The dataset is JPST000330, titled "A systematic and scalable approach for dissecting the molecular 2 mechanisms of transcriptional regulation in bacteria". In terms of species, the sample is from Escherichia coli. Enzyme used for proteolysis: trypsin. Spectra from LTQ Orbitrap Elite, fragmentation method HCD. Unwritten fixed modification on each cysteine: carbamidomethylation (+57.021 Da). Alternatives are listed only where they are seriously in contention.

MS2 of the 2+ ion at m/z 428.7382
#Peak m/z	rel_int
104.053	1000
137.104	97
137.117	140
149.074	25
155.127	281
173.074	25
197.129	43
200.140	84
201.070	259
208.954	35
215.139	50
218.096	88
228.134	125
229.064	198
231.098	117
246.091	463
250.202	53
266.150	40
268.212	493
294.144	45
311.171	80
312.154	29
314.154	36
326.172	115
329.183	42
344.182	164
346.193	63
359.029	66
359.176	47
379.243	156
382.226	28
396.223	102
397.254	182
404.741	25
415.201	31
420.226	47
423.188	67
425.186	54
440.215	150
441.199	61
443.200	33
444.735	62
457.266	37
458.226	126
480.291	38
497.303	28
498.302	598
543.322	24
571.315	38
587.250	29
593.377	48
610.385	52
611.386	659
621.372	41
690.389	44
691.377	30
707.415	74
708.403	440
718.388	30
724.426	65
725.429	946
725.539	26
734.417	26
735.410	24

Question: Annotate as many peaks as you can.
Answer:
  155.127 y1 +K[+8.0142]
  268.212 y2 +L
  397.254 y3 +E
  498.302 y4 +T
  611.386 y5 +L
  725.429 y6 +N
  246.091 b2 +MN
  359.176 b3 +L
  137.117 y1-18
  250.202 y2-18
  379.243 y3-18
  480.291 y4-18
  593.377 y5-18
  707.415 y6-18
  708.403 y6-17
  229.064 b2-17
  443.200 b4-17
  218.096 a2
  420.226 precursor-17^2
  197.129 int(LT-18)
  200.140 int(NL-28)
  215.139 int(LT)
  228.134 int(NL)
  231.098 int(TE)
  311.171 int(NLT-18)
  326.172 int(LTE-18)
  329.183 int(NLT)
  344.182 int(LTE)
  457.266 int(LTEL)
  458.226 int(NLTE)
  104.053 immonium M

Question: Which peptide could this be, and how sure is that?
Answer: MNLTELK[+8.0142]
Confidence in the match: 98%
Alternatives: none

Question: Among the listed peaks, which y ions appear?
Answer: y1, y2, y3, y4, y5 and y6.